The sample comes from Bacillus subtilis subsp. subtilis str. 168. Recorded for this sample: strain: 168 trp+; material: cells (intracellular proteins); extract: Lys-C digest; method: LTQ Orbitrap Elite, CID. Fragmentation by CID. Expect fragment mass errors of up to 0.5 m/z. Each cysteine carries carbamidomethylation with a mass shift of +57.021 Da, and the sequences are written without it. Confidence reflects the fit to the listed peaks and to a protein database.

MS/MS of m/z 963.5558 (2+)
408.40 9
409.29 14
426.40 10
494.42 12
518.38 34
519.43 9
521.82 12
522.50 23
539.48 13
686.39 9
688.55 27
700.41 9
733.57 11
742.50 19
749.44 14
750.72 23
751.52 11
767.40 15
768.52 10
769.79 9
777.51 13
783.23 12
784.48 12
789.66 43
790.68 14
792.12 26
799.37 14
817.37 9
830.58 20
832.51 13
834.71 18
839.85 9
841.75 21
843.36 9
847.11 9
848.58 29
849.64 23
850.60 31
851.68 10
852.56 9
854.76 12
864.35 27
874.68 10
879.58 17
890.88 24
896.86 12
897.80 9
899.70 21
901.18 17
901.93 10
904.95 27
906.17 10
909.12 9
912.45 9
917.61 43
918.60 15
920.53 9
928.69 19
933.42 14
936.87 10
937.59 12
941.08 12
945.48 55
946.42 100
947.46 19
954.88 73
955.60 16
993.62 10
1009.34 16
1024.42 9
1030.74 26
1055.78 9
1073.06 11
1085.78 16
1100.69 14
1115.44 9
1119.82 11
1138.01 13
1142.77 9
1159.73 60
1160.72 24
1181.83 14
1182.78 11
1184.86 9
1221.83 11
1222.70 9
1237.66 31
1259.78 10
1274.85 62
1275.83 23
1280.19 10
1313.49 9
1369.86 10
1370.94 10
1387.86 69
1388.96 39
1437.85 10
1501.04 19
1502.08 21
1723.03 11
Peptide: QALLIIDEIQTGIGRTGK
Est. probability: 99%
PTMs: none; Elemental formula: C84H148N24O27; Mass error: +1.3 ppm; Intensity explained: 43%; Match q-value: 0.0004; Protein: Acetylornithine aminotransferase (argD, P36839); Residues: 202-219; Organism: Bacillus subtilis
Peak annotations: 518.38 is y5; 688.55 is y7; 789.66 is y8; 917.61 is y9; 1030.74 is y10; 1159.73 is y11; 1274.85 is y12; 1387.86 is y13; 1501.04 is y14; 864.35 is y16++; 426.40 is b4; 539.48 is b5; 1723.03 is b16; 1142.77 is y11-NH3; 1369.86 is y13-H2O; 408.40 is b4-H2O; 409.29 is b4-NH3; 522.50 is b5-NH3; 879.58 is b8-NH3; 1119.82 is b10-H2O; 1221.83 is b11-NH3; 899.70 is y17++ or y9-H2O; 954.88 is precursor-H2O++; 519.43 is y5 isotope; 790.68 is y8 isotope; 918.60 is y9 isotope; 1160.72 is y11 isotope; 1222.70 is b11-NH3 isotope; 1275.83 is y12 isotope; 1370.94 is y13-H2O isotope; 1388.96 is y13 isotope; 1502.08 is y14 isotope